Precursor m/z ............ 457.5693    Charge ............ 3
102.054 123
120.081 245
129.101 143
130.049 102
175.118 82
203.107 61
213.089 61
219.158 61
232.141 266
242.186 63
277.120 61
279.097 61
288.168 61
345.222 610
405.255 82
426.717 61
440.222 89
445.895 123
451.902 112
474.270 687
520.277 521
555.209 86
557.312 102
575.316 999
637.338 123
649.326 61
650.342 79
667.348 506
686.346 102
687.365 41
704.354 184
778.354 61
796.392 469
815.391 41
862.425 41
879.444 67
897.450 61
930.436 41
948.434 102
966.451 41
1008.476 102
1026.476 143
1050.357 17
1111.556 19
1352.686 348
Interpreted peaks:
y1 +R: 175.118
y2 +G: 232.141
y3 +L: 345.222
y4 +E: 474.270
y5 +T: 575.316
y6 +E: 704.354
y8 +DF: 966.451
b2 +KL: 242.186
b3 +Y: 405.255
b4 +D: 520.277
b5 +F: 667.348
b6 +E: 796.392
b7 +T: 897.450
b8 +E: 1026.476
y5-18: 557.312
y6-18: 686.346
y8-18: 948.434
b5-18: 649.326
b7-18(2+): 440.222
b8-18: 1008.476
parent-17(3+): 451.902
internal-FE: 277.120
internal-YD: 279.097
internal-YDFE: 555.209
E immonium: 102.054
F immonium: 120.081
Possible identities:
1. KLYDFETELGR | 99%
Modifications: none | Precursor error: -1.2 ppm | Residues whose order the peaks leave open: K1-L2

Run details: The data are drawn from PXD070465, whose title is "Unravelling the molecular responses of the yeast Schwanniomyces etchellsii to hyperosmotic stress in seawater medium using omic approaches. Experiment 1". The sample: organism: Schwanniomyces etchellsii; strain: CECT 11406; material: yeast cells. The sample was digested using trypsin. Spectra from TripleTOF 6600+.